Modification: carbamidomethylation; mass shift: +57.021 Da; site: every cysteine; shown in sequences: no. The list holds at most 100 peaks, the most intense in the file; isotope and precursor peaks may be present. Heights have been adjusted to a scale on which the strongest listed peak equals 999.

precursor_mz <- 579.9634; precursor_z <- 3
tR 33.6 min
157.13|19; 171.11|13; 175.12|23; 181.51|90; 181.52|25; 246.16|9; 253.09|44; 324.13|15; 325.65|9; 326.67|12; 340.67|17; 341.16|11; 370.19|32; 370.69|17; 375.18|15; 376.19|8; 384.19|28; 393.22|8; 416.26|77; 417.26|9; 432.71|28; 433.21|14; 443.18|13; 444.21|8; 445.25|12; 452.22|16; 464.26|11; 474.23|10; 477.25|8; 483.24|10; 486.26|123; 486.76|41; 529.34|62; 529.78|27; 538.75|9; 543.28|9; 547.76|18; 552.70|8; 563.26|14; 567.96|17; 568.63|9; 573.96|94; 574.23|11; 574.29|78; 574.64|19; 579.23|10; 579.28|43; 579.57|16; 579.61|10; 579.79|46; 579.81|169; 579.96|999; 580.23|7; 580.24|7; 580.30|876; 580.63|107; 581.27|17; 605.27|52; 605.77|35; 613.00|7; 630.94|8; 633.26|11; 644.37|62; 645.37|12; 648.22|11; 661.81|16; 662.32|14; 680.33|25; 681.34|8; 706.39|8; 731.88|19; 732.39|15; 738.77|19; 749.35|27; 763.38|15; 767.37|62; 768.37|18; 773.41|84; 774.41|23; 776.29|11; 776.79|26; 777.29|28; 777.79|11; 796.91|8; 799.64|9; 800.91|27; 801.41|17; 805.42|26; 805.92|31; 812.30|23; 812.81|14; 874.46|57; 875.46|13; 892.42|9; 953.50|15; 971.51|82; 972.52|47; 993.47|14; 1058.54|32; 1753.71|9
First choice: HDAKEVSPTEDIGLAR
Match probability: 99%
Modified residues: none; Chemical formula: C73H120N22O27; Theoretical neutral mass: 1736.8693 Da; Precursor mass error: -0.5 ppm; Intensity explained: 78%; Backbone bonds with an ion: 13 of 15; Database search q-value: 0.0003; Protein match: AAA+ ATPase domain-containing protein (CHLRE_16g685450v5, A0A2K3CUR8); Residues: 1887-1902; Organism: Chlamydomonas reinhardtii; Stretches of unproven order: E5-V6, G13-L14
Matched peaks: 175.12 y1 +R | 246.16 y2 +A | 416.26 y4 +GL | 529.34 y5 +I | 644.37 y6 +D | 773.41 y7 +E | 874.46 y8 +T | 971.51 y9 +P | 486.26 y9 2+ | 1058.54 y10 +S | 529.78 y10 2+ | 800.91 y15 2+ | 253.09 b2 +HD | 324.13 b3 +A | 452.22 b4 +K | 680.33 b6 +EV | 340.67 b6 2+ | 767.37 b7 +S | 384.19 b7 2+ | 432.71 b8 2+ +P | 483.24 b9 2+ +T | 547.76 b10 2+ +E | 605.27 b11 2+ +D | 661.81 b12 2+ +I | 953.50 y9-H2O | 477.25 y9-H2O 2+ | 563.26 b5-H2O | 749.35 b7-H2O | 375.18 b7-H2O 2+ | 474.23 b9-H2O 2+ | 538.75 b10-H2O 2+ | 573.96 prec-H2O 3+ | 579.96 prec 3+ | 171.11 int. IG | 443.18 int. PTED | 444.21 int. DAKE | 417.26 y4 isotope | 433.21 b8 2+ isotope | 486.76 y9 2+ isotope | 574.29 prec-H2O 3+ isotope | 580.30 prec 3+ isotope | 580.63 prec 3+ 2nd isotope | 605.77 b11 2+ isotope | 645.37 y6 isotope | 662.32 b12 2+ isotope | 681.34 b6 isotope | 768.37 b7 isotope | 774.41 y7 isotope | 801.41 y15 2+ isotope | 875.46 y8 isotope | 972.52 y9 isotope
Likely co-fragmented peptide: KFVELKTEGNQAFAR/3 at m/z 579.98, with 393.22 y3 | 464.26 y4 | 763.38 y7 | 892.42 y8 | 993.47 y9

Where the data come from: The sample was sourced from Chlamydomonas reinhardtii. Deciliated cilia cross-linked in situ with 1 mM DSSO, acetone precipitated, reduced, alkylated, digested with trypsin/LysC, C18 desalted, fractionated by Superdex 30 size exclusion chromatography; Orbitrap Eclipse LC-MS with FAIMS at several compensation voltages. Sample details: strain: CC-4422 (dhc1b-3, mt+); genotype: dhc1b-3 temperature-sensitive dynein-2 heavy chain mutant; material: cilia; treatment: 34 °C for 10 hours, in situ DSSO cross-linking; medium: Tris-acetate-phosphate (TAP); extract: DSSO cross-linked peptides, size exclusion chromatography fraction; fraction: SEC B12. Digestion enzyme: trypsin. Note that the instrument was Orbitrap Eclipse.